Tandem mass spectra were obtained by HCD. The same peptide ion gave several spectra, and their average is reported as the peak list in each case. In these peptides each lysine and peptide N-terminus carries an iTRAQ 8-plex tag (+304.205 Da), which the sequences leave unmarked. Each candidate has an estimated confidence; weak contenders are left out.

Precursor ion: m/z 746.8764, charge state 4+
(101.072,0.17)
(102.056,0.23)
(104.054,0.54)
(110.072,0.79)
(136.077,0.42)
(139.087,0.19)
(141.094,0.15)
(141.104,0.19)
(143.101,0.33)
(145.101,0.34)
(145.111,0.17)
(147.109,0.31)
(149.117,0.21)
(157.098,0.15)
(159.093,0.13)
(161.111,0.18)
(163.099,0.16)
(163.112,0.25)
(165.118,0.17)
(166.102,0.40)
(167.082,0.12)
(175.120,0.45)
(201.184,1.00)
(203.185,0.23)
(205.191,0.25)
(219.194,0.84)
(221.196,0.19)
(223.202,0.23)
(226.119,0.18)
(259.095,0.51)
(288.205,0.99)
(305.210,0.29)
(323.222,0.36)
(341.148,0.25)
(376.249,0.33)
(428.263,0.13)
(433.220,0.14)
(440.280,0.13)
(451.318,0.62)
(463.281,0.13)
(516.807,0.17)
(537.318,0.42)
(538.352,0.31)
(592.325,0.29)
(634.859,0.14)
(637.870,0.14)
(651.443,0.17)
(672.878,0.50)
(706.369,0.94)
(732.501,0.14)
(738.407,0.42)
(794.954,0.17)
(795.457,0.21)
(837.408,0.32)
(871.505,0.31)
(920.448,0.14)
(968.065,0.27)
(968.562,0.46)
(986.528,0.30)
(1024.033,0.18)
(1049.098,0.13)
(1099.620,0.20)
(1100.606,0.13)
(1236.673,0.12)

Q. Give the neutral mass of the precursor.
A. Result 2983.476 Da; calc: (m/z − 1.00728) × 4.

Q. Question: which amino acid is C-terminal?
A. R = arginine.

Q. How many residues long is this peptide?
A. 23 amino acid residues.

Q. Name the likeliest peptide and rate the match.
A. {"ASENMTPQDYIGHHLN[Deamidated]NLQLDLR": 0.90, "ASENMTPQDYIGHHLNN[Deamidated]LQLDLR": 0.05}

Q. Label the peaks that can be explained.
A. {"101.072": "immonium Q", "102.056": "immonium E", "104.054": "immonium M", "110.072": "immonium H", "136.077": "immonium Y", "175.120": "y1", "288.205": "y2", "305.210": "whole tag", "341.148": "int. PQD", "376.249": "b1", "463.281": "b2", "592.325": "b3", "706.369": "b4", "837.408": "b5", "871.505": "y7", "920.448": "b6-H2O", "986.528": "y8", "1024.033": "y17++", "1099.620": "y9", "1100.606": "y9 M+1", "1236.673": "y10"}